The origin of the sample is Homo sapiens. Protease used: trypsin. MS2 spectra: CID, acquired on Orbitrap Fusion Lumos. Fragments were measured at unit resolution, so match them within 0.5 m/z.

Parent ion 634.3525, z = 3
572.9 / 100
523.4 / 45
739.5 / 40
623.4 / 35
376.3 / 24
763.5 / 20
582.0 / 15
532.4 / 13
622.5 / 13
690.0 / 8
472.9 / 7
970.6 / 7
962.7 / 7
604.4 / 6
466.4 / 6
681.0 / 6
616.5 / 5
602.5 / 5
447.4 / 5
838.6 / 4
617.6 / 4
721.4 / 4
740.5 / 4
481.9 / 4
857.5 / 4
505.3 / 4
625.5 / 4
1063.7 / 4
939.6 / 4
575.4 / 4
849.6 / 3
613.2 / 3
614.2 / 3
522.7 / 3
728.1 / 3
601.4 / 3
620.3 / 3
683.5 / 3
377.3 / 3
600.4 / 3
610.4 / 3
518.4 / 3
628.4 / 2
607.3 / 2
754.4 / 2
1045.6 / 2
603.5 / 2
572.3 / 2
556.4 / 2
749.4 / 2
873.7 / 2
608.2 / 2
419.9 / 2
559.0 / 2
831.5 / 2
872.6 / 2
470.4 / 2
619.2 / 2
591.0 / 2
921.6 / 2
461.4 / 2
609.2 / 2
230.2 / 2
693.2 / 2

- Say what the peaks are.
  376.3 is y1 +K(tmt) | 523.4 is y2 +F | 739.5 is y4 +TD | 838.6 is y5 +V | 939.6 is y6 +T | 505.3 is b3 +(tmt)-M(ox)GA | 604.4 is b4 +V | 849.6 is b7 +SGT | 962.7 is b8 +L | 481.9 is b8++ | 1063.7 is b9 +T | 532.4 is b9++ | 582.0 is b10++ +V | 721.4 is y4-H2O | 1045.6 is b9-H2O | 572.9 is b10-H2O++ | 623.4 is b11-H2O++ | 681.0 is b12-H2O++ | 740.5 is y4 M+1

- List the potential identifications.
  (tmt)-M(ox)GAVSGTLTVTDFK(tmt) (99%)

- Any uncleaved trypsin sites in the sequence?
  Missed sites: 0.

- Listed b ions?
  b3, b4, b7, b8, b9 and b10.

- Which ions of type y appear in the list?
  y1, y2, y4, y5 and y6.